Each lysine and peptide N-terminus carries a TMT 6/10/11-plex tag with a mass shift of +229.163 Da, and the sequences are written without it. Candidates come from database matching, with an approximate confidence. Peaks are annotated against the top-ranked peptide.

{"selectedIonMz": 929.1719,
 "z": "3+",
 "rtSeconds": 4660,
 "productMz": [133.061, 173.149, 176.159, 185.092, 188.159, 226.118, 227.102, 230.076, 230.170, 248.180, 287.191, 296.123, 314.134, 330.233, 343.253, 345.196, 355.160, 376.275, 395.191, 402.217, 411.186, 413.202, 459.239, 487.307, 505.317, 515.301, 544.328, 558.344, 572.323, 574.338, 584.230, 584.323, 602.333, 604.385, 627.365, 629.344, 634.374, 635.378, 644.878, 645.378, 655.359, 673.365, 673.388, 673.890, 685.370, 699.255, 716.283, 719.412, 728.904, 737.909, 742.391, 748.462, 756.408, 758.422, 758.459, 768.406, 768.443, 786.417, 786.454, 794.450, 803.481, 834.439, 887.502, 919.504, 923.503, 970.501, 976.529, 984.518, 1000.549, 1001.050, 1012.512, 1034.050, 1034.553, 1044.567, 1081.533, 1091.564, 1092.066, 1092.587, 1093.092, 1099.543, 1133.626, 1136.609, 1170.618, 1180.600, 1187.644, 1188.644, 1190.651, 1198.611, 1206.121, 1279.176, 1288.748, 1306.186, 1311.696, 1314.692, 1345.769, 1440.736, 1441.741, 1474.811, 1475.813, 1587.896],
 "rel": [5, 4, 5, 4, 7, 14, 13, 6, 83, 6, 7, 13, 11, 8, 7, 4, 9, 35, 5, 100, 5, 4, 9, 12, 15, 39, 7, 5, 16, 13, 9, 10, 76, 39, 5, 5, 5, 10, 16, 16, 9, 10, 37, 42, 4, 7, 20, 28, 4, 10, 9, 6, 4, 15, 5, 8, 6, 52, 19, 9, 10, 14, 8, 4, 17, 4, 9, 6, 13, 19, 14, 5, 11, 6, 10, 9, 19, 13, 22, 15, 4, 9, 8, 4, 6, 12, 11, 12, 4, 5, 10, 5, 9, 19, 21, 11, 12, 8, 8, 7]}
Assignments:
  376.275 y1
  505.317 y2
  604.385 y3
  719.412 y4
  834.439 y5
  1288.748 y7
  644.878 y7(2+)
  1345.769 y8
  673.388 y8(2+)
  1474.811 y9
  737.909 y9(2+)
  1587.896 y10
  794.450 y10(2+)
  887.502 y12(2+)
  1000.549 y14(2+)
  1092.587 y16(2+)
  287.191 b1
  402.217 b2
  515.301 b3
  602.333 b4
  786.417 b6
  1012.512 b8
  1099.543 b9
  1198.611 b10
  1311.696 b11
  1440.736 b12
  976.529 b15(2+)
  1034.050 b16(2+)
  1091.564 b17(2+)
  728.904 y9-18(2+)
  584.323 b4-18
  768.406 b6-18
  1081.533 b9-18
  1180.600 b10-18
  487.307 a3
  574.338 a4
  758.422 a6
  984.518 a8
  1170.618 a10
  923.503 prec-17(3+)
  185.092 internal SP
  227.102 internal PE
  296.123 internal SPE-18
  314.134 internal SPE
  411.186 internal PSPE
  413.202 internal DISP
  627.365 internal GPKD
  685.370 internal PKDD
  230.170 whole tag
  645.378 y7(2+)+i
  673.890 y8(2+)+i
  1001.050 y14(2+)+i
  1034.553 b16(2+)+i
  1092.066 b17(2+)+i
  1093.092 y16(2+)+i
  1441.741 b12+i
  1475.813 y9+i
First choice: GDISPSPESVLEGPKDDVEK
Confidence: 99%
Mods: only the fixed ones
Calculated monoisotopic mass: 2784.5002 Da
Protein: Microtubule-associated protein futsch (futsch, Q9W596)
Position in protein: 2930-2949
Neutral mass: 2784.494 Da

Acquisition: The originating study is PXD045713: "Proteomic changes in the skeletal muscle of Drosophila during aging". Species sampled: Drosophila melanogaster. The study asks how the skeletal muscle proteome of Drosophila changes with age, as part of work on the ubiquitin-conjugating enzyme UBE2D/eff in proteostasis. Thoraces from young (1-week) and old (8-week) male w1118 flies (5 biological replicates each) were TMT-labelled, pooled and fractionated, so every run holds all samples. Experimental condition: run type: fraction series; strain: w1118; material: thorax (skeletal muscle), male; mixed conditions: age 1 week and 8 weeks; fraction: 3. Enzyme used for proteolysis: trypsin. Fragmentation: HCD; instrument: Orbitrap Fusion.